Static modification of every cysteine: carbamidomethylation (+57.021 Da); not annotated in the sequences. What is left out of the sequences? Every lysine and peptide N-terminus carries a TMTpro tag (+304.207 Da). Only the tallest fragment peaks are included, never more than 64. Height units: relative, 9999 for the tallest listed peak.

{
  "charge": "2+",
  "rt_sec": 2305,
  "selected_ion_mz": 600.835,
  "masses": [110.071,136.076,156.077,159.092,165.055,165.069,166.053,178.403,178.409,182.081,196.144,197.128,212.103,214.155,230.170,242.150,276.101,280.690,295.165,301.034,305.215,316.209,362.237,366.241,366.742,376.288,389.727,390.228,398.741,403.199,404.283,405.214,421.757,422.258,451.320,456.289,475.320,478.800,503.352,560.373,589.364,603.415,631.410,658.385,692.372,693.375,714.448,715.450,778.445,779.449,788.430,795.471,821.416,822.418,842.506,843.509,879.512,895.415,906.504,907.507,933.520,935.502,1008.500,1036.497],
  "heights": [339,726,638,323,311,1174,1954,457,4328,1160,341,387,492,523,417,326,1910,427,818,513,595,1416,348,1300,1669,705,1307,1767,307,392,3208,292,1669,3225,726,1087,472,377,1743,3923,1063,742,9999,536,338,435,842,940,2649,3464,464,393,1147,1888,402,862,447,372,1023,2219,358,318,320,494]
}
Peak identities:
m/z 182.08: y1 +Y
m/z 295.17: y2 +L
m/z 404.28: b1 +V
m/z 503.35: b2 +V
m/z 560.37: b3 +G
m/z 631.41: b4 +A
m/z 778.45: b5 +M(ox)
m/z 906.50: b6 +Q
m/z 405.21: y3-H2O
m/z 714.45: b5-CH4SO
m/z 842.51: b6-CH4SO
m/z 376.29: a1
m/z 603.42: a4
m/z 276.10: internal GAM(ox)
m/z 136.08: Y immonium
m/z 305.22: whole tag
Rank 1: VVGAM(ox)QLY (prob. 99%)
Molecular formula: C48[13C]7H90N10[15N]2O15S
Matched intensity: 41%
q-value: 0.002
Residues the ladder does not order: none

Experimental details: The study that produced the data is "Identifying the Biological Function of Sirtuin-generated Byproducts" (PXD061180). The origin of the sample is Homo sapiens. Recorded for this sample: strain: HCT116; material: cell lysate; extract: soluble fraction after 48-58 °C heat gradient; multiplexed treatments: water control, O-acetyl-ADP-ribose, ADP-ribose, nicotinamide, NAD, AMP (1 mM each). Protein cleavage by trypsin. Fragment spectra were generated by HCD and measured on Orbitrap Fusion Lumos.